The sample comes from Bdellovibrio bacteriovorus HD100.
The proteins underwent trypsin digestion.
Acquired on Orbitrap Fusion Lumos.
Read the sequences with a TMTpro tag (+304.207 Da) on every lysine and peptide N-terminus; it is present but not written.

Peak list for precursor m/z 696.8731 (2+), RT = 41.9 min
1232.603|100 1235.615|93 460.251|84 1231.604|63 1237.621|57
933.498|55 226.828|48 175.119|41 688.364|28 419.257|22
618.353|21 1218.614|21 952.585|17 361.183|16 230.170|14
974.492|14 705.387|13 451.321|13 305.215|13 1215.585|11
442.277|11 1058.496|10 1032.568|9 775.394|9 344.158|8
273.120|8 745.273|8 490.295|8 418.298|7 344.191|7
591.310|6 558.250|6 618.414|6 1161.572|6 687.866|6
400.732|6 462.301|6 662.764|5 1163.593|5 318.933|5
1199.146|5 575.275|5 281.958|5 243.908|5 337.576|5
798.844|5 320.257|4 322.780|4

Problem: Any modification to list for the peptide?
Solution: Modifications to report: none.

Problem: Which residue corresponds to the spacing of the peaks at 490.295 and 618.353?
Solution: Gap 128.058: glutamine (Q), residue mass 128.059.

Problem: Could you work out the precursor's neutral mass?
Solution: M = (m/z − 1.00728) × 2 = 1391.732 Da.

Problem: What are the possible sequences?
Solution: NAQSLDVADR (confidence 99%)

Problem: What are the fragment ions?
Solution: y1 (175.119) | y2-NH3 (273.120) | whole tag (305.215) | y3-NH3 (344.158) | y3 (361.183) | b1 (419.257) | y4 (460.251) | a2 (462.301) | b2 (490.295) | y5-NH3 (558.250) | y5 (575.275) | b3 (618.353) | parent-H2O^2+ (687.866) | y6 (688.364) | b4 (705.387) | y7 (775.394) | b6 (933.498) | y9 (974.492) | b7 (1032.568)